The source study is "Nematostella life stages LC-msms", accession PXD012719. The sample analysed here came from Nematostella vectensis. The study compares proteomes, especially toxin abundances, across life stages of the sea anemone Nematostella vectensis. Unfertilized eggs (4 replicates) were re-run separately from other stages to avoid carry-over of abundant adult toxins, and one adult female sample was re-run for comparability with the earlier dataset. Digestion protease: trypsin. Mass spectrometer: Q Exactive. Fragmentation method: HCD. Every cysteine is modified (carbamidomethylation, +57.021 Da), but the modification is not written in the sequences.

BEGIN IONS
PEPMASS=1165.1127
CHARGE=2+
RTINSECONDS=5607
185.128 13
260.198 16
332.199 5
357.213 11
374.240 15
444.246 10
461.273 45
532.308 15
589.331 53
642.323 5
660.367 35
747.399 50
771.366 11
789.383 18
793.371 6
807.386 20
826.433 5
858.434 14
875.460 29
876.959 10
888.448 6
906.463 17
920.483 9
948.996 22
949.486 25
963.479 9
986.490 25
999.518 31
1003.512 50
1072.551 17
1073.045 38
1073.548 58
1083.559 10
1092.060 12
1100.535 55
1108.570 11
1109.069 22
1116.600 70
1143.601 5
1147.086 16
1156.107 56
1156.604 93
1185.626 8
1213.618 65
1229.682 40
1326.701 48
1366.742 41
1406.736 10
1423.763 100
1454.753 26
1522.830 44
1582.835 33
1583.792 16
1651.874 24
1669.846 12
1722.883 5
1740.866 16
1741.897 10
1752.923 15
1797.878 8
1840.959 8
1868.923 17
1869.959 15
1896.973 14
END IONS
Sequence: IAFTGSTEVGHIIQQSAGASNLK (prob. 0.99)
Error: +1.5 ppm
Matched intensity: 92%
Source protein: Aldehyde dehydrogenase domain-containing protein (NEMVEDRAFT_v1g179476, A7RLS5)
Neutral mass: 2328.211 Da
Stretches of unproven order: none
Explained peaks:
ion	m/z
b2	185.128
y2	260.198
b3	332.199
y3-NH3	357.213
y3	374.240
y4-NH3	444.246
y4	461.273
y5	532.308
y6	589.331
y7	660.367
y8	747.399
b8-H2O	789.383
b8	807.386
y16++	826.433
y9-NH3	858.434
y9	875.460
y17++	876.959
b9-H2O	888.448
b9	906.463
y18++	920.483
y19++	948.996
b10	963.479
y10-NH3	986.490
y20++	999.518
y10	1003.512
y21++	1073.045
y21++ iso1	1073.548
b22-NH3++	1083.559
b22++	1092.060
b11	1100.535
y22++	1108.570
y22++ iso1	1109.069
y11	1116.600
prec-H2O++	1156.107
prec-NH3++	1156.604
a12	1185.626
b12	1213.618
y12	1229.682
b13	1326.701
y13	1366.742
y14-NH3	1406.736
y14	1423.763
b14	1454.753
y15	1522.830
b15	1582.835
y16	1651.874
b16	1669.846
b17-H2O	1722.883
b17	1740.866
y17	1752.923
b18	1797.878
a19	1840.959
b19	1868.923
y19	1896.973